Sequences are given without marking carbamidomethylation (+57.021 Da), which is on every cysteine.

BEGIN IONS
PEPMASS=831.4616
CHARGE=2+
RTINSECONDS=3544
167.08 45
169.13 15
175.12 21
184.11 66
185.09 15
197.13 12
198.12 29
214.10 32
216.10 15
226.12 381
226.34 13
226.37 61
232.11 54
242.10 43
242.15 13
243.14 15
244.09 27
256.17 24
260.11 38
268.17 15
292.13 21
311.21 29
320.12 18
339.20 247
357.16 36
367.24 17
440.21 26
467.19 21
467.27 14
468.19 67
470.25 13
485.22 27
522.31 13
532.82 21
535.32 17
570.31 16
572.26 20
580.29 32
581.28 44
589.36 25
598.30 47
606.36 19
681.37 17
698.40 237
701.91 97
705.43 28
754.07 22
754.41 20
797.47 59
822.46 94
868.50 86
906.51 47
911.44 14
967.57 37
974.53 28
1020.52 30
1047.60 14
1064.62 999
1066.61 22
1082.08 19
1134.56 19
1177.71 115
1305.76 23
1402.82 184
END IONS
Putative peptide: QMPQLPVAVPQQGLR (prob. 0.99)
Mods: none
Calculated mass: 1660.9083 Da
Organism: Homo sapiens
Specificity: one end was not made by the enzyme
Residues whose order the peaks leave open: Q1-M2, P10-L14
Fragment ions: {"internal PV-CO": 169.13, "y1+": 175.12, "internal PV": 197.13, "internal PQ-CO": 198.12, "internal PQ": 226.12, "a2+": 232.11, "b2-H2O+": 242.10, "internal QL": 242.15, "b2+": 260.11, "internal PVA": 268.17, "internal PQL": 339.20, "b3+": 357.16, "internal PVAV": 367.24, "b4-NH3+": 468.19, "b4+": 485.22, "y10++": 532.82, "internal PQLPV": 535.32, "a5+": 570.31, "b5-H2O+": 580.29, "b5-NH3+": 581.28, "y11++": 589.36, "b5+": 598.30, "internal PQLPVA": 606.36, "y6-NH3+": 681.37, "y6+": 698.40, "y13++": 701.91, "y7+": 797.47, "precursor-H2O++": 822.46, "y8+": 868.50, "y9+": 967.57, "y10-NH3+": 1047.60, "y10+": 1064.62, "y11+": 1177.71, "y12+": 1305.76, "y13+": 1402.82}

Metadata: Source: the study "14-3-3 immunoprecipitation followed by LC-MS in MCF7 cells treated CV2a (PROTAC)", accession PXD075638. Derived from Homo sapiens. Enzyme: trypsin. The measurements used Orbitrap Exploris 480 as the mass spectrometer and HCD for fragmentation.